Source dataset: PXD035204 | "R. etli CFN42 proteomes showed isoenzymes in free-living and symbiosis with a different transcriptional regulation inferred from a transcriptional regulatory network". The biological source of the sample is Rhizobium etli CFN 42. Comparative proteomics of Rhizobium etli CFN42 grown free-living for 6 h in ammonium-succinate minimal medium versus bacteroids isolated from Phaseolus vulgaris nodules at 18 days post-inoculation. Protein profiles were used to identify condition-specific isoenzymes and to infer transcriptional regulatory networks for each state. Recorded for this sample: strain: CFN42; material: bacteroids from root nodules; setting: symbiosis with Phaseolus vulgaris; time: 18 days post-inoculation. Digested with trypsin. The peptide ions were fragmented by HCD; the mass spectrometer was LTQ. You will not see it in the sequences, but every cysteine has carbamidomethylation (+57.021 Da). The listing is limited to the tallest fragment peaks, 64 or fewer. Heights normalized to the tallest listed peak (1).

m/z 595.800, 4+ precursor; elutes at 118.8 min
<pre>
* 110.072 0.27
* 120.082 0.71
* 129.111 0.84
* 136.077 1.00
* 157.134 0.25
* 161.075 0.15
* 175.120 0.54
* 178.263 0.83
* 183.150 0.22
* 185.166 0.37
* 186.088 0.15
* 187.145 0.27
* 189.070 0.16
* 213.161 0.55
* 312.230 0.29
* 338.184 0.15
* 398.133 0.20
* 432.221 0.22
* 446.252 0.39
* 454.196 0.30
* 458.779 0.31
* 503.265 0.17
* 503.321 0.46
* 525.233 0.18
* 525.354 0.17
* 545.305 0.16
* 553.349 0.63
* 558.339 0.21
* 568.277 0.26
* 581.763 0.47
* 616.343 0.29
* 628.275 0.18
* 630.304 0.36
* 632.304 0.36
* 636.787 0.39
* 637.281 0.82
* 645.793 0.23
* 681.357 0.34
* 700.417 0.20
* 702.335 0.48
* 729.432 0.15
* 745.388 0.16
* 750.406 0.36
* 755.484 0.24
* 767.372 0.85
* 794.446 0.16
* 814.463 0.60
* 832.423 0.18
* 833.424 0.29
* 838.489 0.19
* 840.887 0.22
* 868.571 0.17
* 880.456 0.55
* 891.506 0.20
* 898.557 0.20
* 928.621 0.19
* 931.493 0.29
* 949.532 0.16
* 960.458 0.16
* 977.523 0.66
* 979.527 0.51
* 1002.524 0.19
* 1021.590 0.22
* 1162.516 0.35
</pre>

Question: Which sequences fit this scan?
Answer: IRPSVFGGYLQSDYDHLQER (confidence 0.99)

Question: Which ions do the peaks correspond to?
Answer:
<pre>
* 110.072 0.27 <imm. H>
* 120.082 0.71 <imm. F>
* 129.111 0.84 <?>
* 136.077 1.00 <imm. Y>
* 157.134 0.25 <?>
* 161.075 0.15 <?>
* 175.120 0.54 <y1+>
* 178.263 0.83 <?>
* 183.150 0.22 <?>
* 185.166 0.37 <?>
* 186.088 0.15 <?>
* 187.145 0.27 <?>
* 189.070 0.16 <?>
* 213.161 0.55 <?>
* 312.230 0.29 <?>
* 338.184 0.15 <?>
* 398.133 0.20 <?>
* 432.221 0.22 <y3+>
* 446.252 0.39 <?>
* 454.196 0.30 <?>
* 458.779 0.31 <?>
* 503.265 0.17 <?>
* 503.321 0.46 <?>
* 525.233 0.18 <?>
* 525.354 0.17 <a5+>
* 545.305 0.16 <y4+>
* 553.349 0.63 <b5+>
* 558.339 0.21 <?>
* 568.277 0.26 <?>
* 581.763 0.47 <y9++>
* 616.343 0.29 <?>
* 628.275 0.18 <?>
* 630.304 0.36 <?>
* 632.304 0.36 <?>
* 636.787 0.39 <y10-H2O++>
* 637.281 0.82 <y10-NH3++>
* 645.793 0.23 <y10++>
* 681.357 0.34 <?>
* 700.417 0.20 <b6+>
* 702.335 0.48 <y11++>
* 729.432 0.15 <?>
* 745.388 0.16 <?>
* 750.406 0.36 <?>
* 755.484 0.24 <?>
* 767.372 0.85 <?>
* 794.446 0.16 <?>
* 814.463 0.60 <b8+>
* 832.423 0.18 <?>
* 833.424 0.29 <?>
* 838.489 0.19 <?>
* 840.887 0.22 <y14++>
* 868.571 0.17 <?>
* 880.456 0.55 <?>
* 891.506 0.20 <?>
* 898.557 0.20 <?>
* 928.621 0.19 <?>
* 931.493 0.29 <?>
* 949.532 0.16 <a9+>
* 960.458 0.16 <y7+>
* 977.523 0.66 <b9+>
* 979.527 0.51 <?>
* 1002.524 0.19 <?>
* 1021.590 0.22 <?>
* 1162.516 0.35 <y9+>
</pre>

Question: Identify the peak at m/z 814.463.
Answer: The ion at m/z 814.463 is b8+, corresponding to the first 8 residues (IRPSVFGG), charge 1+.

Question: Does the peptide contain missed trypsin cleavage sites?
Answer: Missed sites: 0.

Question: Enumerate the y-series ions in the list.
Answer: y1, y3, y4, y7, y9, y10, y11 and y14.